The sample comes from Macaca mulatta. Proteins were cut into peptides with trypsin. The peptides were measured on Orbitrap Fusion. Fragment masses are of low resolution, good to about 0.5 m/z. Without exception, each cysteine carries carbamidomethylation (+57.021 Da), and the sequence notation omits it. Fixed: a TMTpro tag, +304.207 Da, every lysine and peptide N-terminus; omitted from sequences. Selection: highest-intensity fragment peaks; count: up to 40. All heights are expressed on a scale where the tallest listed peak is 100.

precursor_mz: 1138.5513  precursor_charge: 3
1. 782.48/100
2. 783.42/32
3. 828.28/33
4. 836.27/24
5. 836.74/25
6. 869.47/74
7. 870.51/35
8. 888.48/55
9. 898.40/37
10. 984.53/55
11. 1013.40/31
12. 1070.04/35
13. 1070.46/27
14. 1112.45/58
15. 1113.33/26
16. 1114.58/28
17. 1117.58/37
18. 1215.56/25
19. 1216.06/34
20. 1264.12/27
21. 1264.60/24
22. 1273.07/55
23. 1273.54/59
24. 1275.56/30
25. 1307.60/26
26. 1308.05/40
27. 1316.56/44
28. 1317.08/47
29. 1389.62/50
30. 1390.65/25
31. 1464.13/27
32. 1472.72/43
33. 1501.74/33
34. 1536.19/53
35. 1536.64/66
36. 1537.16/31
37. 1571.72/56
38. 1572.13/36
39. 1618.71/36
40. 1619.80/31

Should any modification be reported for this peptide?
Yes. What should be reported: oxidation on M13.

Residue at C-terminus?
Arginine (R).

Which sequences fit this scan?
FHLGEPEASTQFM[Oxidation]TQNYQDSPTLQAPR
Certainty: almost certain, 99%

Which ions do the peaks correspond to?
782.48 = y7, 869.47 = y8, 1536.64 = b24^2, 1273.54 = b19^2, 1112.45 = y10, 1571.72 = b25^2, 984.53 = y9, 888.48 = b5, 1389.62 = y12, 1317.08 = b20^2, 898.40 = b13^2, 1618.71 = y14, 870.51 = y8 M+1, 1070.04 = b16^2, 1216.06 = b18^2, 1501.74 = b11, 783.42 = y7 M+1, 1013.40 = b15^2, 1619.80 = y14 M+1, 1275.56 = y11, 1114.58 = b7, 1307.60 = b20-18^2, 1113.33 = y10 M+1, 1390.65 = y12 M+1

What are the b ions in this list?
b5, b7, b11, b13, b15, b16, b18, b19, b20, b24 and b25.

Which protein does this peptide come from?
Phosphatidylethanolamine binding protein 4 (PEBP4, F6S0N0), residues 184 to 210.